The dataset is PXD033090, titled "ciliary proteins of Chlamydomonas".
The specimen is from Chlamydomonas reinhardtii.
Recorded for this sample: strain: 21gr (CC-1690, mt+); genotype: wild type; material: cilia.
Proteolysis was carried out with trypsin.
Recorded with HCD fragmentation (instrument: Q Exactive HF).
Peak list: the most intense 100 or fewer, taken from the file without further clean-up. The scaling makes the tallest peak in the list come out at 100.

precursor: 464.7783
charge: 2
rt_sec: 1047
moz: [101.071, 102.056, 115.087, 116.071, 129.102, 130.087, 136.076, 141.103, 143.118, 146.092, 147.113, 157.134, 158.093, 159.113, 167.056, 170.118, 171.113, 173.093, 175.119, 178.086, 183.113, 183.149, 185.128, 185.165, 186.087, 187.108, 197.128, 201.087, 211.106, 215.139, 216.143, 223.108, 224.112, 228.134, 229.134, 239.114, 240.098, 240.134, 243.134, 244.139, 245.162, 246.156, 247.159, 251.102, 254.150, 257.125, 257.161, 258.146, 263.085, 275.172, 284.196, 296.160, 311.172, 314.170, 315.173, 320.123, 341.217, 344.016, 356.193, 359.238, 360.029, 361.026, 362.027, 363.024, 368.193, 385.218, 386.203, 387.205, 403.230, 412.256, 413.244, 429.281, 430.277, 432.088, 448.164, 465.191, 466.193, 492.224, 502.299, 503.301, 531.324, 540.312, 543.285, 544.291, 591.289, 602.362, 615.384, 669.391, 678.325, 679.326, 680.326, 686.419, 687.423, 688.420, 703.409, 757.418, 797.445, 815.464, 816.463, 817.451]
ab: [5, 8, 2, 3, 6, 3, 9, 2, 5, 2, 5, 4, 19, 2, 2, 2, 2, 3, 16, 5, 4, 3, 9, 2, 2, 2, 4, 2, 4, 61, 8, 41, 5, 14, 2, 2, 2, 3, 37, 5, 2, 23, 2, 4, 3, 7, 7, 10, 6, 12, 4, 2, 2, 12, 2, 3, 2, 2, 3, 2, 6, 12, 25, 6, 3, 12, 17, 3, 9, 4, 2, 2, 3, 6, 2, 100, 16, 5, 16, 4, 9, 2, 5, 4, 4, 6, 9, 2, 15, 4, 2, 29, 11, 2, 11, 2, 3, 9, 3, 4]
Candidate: LEALVQQK
ID confidence: very strong, 99%
Mods: none | Elemental formula: C41H73N11O13 | Calculated monoisotopic mass: 927.5389 Da | Matched intensity: 39% | Cleavages seen: 7 of 7 | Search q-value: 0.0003 | Observed mass: 927.542 Da | Order not fixed by the main ion series: none
Peak assignments: imm. Q (101.071), imm. E (102.056), y1-H2O (129.102), y1-NH3 (130.087), y1 (147.113), a2 (215.139), a2 M+1 (216.143), b2 (243.134), b2 M+1 (244.139), y2-H2O (257.161), y2-NH3 (258.146), y2 (275.172), int. ALV (284.196), b3-H2O (296.160), b3 (314.170), b3 M+1 (315.173), int. LVQ (341.217), int. VQQ (356.193), y3-H2O (385.218), y3-NH3 (386.203), y3-NH3 M+1 (387.205), y3 (403.230), int. ALVQ (412.256), y4 (502.299), y4 M+1 (503.301), y5 (615.384), y6-NH3 (669.391), y6 (686.419), y6 M+1 (687.423), y7-H2O (797.445), y7 (815.464), y7 M+1 (816.463)
Likely also present: LNTATAALR/2 at m/z 465.77, with y1 (175.119), b2 (228.134), y3 (359.238), y4 (430.277), y5 (531.324), y6 (602.362), y7 (703.409), y8 (817.451)